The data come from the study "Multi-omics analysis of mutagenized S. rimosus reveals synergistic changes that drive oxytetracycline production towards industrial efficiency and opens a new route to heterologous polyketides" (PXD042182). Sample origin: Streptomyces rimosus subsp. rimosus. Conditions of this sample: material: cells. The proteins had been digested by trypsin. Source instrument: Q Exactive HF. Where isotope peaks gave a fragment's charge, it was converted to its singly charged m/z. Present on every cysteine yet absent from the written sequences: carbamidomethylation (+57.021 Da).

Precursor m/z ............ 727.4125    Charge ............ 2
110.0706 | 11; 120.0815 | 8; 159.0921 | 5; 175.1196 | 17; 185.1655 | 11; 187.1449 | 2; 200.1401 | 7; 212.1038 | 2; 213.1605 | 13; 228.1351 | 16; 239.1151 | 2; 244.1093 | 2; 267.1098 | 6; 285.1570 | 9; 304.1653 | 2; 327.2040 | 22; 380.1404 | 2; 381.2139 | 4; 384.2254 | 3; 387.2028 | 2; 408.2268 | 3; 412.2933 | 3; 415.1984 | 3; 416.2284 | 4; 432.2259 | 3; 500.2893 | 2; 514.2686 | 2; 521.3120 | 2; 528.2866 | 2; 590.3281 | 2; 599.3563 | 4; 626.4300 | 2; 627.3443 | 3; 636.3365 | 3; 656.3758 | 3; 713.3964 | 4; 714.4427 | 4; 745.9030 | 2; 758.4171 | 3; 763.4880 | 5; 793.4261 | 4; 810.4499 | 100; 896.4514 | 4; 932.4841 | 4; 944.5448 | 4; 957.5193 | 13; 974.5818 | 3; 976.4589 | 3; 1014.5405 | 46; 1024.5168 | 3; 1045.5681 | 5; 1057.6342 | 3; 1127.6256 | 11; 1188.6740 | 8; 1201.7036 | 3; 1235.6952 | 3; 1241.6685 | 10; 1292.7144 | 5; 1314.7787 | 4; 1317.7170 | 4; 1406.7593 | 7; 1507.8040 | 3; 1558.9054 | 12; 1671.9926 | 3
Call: VLNLGFPGGPVIDR
Confidence in the match: 99%
PTMs: none; Monoisotopic mass: 1452.8089 Da; Mass error: +1.1 ppm; Intensity explained: 66%; Cleavages seen: 9 of 13; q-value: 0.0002; From protein: tRNA N6-adenosine threonylcarbamoyltransferase (tsaD2, A0ABY3Z3U0); Observed mass: 1452.810 Da; Order taken from the database: V1-L2, P10-D13
Peak labels: 120.0815 is Imm-F; 175.1196 is y1; 185.1655 is a2; 200.1401 is internal-LN-28; 212.1038 is internal-PGG; 213.1605 is b2; 228.1351 is internal-LN; 285.1570 is internal-NLG; 327.2040 is b3; 408.2268 is internal-PGGPV; 432.2259 is internal-NLGF; 521.3120 is internal-PGGPVI; 599.3563 is y5; 656.3758 is y6; 713.3964 is y7; 793.4261 is y8-17; 810.4499 is y8; 957.5193 is y9; 1014.5405 is y10; 1127.6256 is y11; 1241.6685 is y12